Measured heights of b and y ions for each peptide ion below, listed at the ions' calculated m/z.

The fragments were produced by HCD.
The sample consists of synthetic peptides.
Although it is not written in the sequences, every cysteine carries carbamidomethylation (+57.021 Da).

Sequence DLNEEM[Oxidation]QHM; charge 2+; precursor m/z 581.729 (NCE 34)
m=150.058;h=370 y1, m=229.118;h=920 b2, m=287.117;h=1000 y2, m=343.161;h=270 b3, m=415.176;h=260 y3, m=467.673;h=120 y7++, m=472.204;h=90 b4, m=562.211;h=620 y4, m=691.254;h=770 y5, m=820.296;h=590 y6,
m=934.339;h=970 y7

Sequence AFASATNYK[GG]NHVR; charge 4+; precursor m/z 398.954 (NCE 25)
m=175.119;h=190 y1, m=206.127;h=20 y3++, m=219.113;h=580 b2, m=263.148;h=50 y4++, m=274.187;h=160 y2, m=290.150;h=90 b3, m=310.835;h=30 y6+++, m=377.182;h=80 b4, m=382.532;h=70 y8+++, m=384.217;h=190 y5++,
m=406.211;h=90 y9+++, m=411.246;h=120 y3, m=435.222;h=100 y10+++, m=448.219;h=60 b5, m=458.901;h=50 y11+++, m=465.749;h=700 y6++, m=522.770;h=680 y7++, m=525.289;h=350 y4, m=573.294;h=880 y8++, m=591.781;h=60 b10++,
m=608.813;h=870 y9++, m=652.329;h=1000 y10++, m=687.847;h=180 y11++, m=767.427;h=180 y5, m=930.490;h=120 y6, m=1044.533;h=40 y7

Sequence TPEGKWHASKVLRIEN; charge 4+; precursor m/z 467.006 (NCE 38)
m=133.061;h=620 y1, m=199.108;h=1000 b2, m=262.103;h=40 y2, m=328.150;h=40 b3, m=350.177;h=30 b6++, m=436.272;h=30 y7++, m=454.225;h=60 b8++, m=515.306;h=70 y9++, m=531.289;h=370 y4, m=535.307;h=90 b14+++,
m=583.836;h=280 y10++, m=588.657;h=80 y15+++, m=644.373;h=810 y5, m=667.864;h=40 b12++, m=676.875;h=140 y11++, m=743.441;h=460 y6, m=769.434;h=190 y13++, m=833.955;h=110 y14++, m=871.536;h=140 y7, m=958.568;h=250 y8,
m=1029.605;h=220 y9, m=1166.664;h=90 y10

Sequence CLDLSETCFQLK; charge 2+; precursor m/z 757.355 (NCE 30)
m=147.113;h=100 y1, m=260.197;h=100 y2, m=274.122;h=360 b2, m=388.255;h=70 y3, m=389.149;h=1000 b3, m=502.233;h=70 b4, m=535.324;h=120 y4, m=589.265;h=40 b5, m=695.354;h=130 y5, m=796.402;h=260 y6,
m=925.445;h=260 y7, m=1012.477;h=800 y8, m=1125.561;h=290 y9, m=1240.588;h=710 y10, m=1353.672;h=20 y11

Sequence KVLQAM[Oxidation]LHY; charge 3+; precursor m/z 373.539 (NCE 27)
m=182.081;h=410 y1, m=216.616;h=20 y3++, m=228.171;h=200 b2, m=235.160;h=100 b4++, m=270.679;h=20 b5++, m=290.133;h=80 y4++, m=319.140;h=1000 y2, m=325.652;h=90 y5++, m=341.255;h=580 b3, m=432.224;h=660 y3,
m=469.313;h=210 b4, m=540.350;h=250 b5, m=579.260;h=640 y4, m=650.297;h=500 y5, m=778.355;h=30 y6

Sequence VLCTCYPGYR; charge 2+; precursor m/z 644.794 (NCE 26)
m=175.119;h=40 y1, m=213.160;h=300 b2, m=373.190;h=170 b3, m=395.204;h=50 y3, m=474.238;h=30 b4, m=492.257;h=620 y4, m=538.718;h=860 y8++, m=595.260;h=150 y9++, m=634.269;h=10 b5, m=655.320;h=300 y5,
m=797.332;h=20 b6, m=815.350;h=470 y6, m=916.398;h=800 y7, m=1076.429;h=1000 y8, m=1189.513;h=50 y9

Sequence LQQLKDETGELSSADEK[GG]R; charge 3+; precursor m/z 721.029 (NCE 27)
m=175.119;h=50 y1, m=242.150;h=280 b2, m=331.167;h=10 y4++, m=366.685;h=30 y5++, m=370.208;h=120 b3, m=410.201;h=80 y6++, m=417.257;h=100 y2, m=453.717;h=150 y7++, m=483.293;h=70 b4, m=507.267;h=30 b9++,
m=510.259;h=120 y8++, m=546.299;h=120 y3, m=571.788;h=330 b10++, m=574.781;h=20 y9++, m=603.291;h=40 y10++, m=611.388;h=10 b5, m=628.330;h=120 b11++, m=653.815;h=20 y11++, m=661.326;h=360 y4, m=671.846;h=70 b12++,
m=715.362;h=190 b13++, m=726.414;h=30 b6, m=732.363;h=400 y5, m=819.396;h=640 y6, m=839.898;h=80 y14++, m=855.457;h=50 b7, m=872.915;h=20 b16++, m=896.440;h=90 y15++, m=906.428;h=1000 y7, m=956.505;h=70 b8,
m=960.469;h=190 y16++, m=1013.526;h=80 b9, m=1019.512;h=190 y8, m=1024.498;h=40 y17++, m=1142.569;h=420 b10, m=1148.554;h=20 y9, m=1205.576;h=40 y10, m=1255.653;h=70 b11, m=1342.685;h=10 b12

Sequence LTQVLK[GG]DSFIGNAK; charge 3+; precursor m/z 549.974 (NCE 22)
m=147.113;h=140 y1, m=215.139;h=510 b2, m=218.150;h=40 y2, m=251.653;h=40 y5++, m=325.187;h=300 y6++, m=332.193;h=30 y3, m=343.198;h=200 b3, m=368.703;h=50 y7++, m=389.214;h=440 y4, m=399.248;h=70 b6++,
m=442.266;h=300 b4, m=456.761;h=110 b7++, m=500.277;h=40 b8++, m=502.298;h=600 y5, m=547.285;h=550 y9++, m=555.350;h=220 b5, m=573.811;h=90 b9++, m=603.828;h=700 y10++, m=649.367;h=390 y6, m=653.362;h=610 y11++,
m=717.391;h=1000 y12++, m=736.399;h=280 y7, m=767.915;h=750 y13++, m=797.488;h=40 b6, m=851.426;h=370 y8, m=912.515;h=30 b7, m=1093.564;h=30 y9, m=1146.615;h=70 b9, m=1206.648;h=40 y10

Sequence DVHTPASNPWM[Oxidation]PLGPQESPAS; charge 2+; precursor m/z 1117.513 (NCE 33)
m=177.087;h=60 y2, m=274.140;h=1000 y3, m=352.162;h=380 b3, m=361.172;h=330 y4, m=453.209;h=790 b4, m=490.214;h=40 y5, m=550.262;h=30 b5, m=618.273;h=40 y6, m=621.299;h=150 b6, m=626.774;h=60 b11++,
m=708.331;h=110 b7, m=715.326;h=320 y7, m=760.354;h=40 b14++, m=772.347;h=360 y8, m=822.374;h=660 b8, m=885.431;h=40 y9, m=919.427;h=90 b9, m=982.484;h=860 y10, m=1010.465;h=60 y19++, m=1105.506;h=310 b10,
m=1129.519;h=40 y11, m=1252.542;h=540 b11, m=1412.651;h=30 y13, m=1462.678;h=70 b13, m=1519.700;h=40 b14